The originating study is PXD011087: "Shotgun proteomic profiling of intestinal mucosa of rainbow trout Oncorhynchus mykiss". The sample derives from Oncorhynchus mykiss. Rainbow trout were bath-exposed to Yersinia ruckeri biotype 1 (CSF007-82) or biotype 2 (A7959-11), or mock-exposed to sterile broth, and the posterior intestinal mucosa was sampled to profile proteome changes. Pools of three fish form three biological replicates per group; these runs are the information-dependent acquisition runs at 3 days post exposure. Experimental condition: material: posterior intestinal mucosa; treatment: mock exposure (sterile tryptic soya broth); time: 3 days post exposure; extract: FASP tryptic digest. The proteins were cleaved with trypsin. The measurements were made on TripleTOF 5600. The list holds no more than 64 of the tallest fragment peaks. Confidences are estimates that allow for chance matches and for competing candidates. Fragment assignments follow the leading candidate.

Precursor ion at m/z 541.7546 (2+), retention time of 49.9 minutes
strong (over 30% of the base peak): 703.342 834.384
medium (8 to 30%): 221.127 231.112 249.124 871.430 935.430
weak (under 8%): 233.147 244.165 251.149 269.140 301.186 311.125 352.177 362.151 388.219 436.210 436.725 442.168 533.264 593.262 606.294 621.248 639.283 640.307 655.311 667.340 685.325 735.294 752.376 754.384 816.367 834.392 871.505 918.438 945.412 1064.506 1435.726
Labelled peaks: a2 = 221.127, b2-H2O = 231.112, y2 = 244.165, b2 = 249.124, y3 = 301.186, y7++ = 352.177, b3-H2O = 362.151, y4 = 388.219, y6 = 606.294, y7-H2O = 685.325, y7 = 703.342, y8-H2O = 816.367, y8 = 834.384, y9 = 935.430
Call: FTMPSMSGPK [0.99]
PTMs: none | Formula: C47H75N11O14S2 | Precursor mass error: +0.9 ppm | Share of listed intensity explained: 80% | Bond coverage: 7 of 9 | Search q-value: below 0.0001 | Protein: Neuroblast differentiation-associated protein AHNAK (A0A8C7TLL2) | Taxon: Oncorhynchus mykiss | Neutral mass: 1081.495 Da | Residues the ladder does not order: S5-M6, P9-K10